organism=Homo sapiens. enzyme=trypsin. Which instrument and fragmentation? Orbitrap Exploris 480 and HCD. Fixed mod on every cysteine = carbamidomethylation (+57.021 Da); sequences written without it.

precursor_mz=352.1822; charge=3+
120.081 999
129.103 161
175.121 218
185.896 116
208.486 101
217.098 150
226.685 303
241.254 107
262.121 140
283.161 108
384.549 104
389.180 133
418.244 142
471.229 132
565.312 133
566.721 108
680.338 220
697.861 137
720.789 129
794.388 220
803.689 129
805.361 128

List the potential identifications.
IFNDFKDR - 99%

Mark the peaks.
120.081 → immonium F
175.121 → y1
262.121 → internal FN
283.161 → y4++
389.180 → y6-NH3++
418.244 → y3
471.229 → y7++
565.312 → y4
680.338 → y5
794.388 → y6

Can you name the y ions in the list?
y1, y3, y4, y5, y6 and y7.

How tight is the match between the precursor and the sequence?
The expected m/z is 352.1821, making the error +0.4 ppm.

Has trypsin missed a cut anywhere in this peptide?
Yes: after K6 (1 in all).

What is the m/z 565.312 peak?
You are looking at y4 at m/z 565.312, which corresponds to the last 4 residues (FKDR), charge 1+.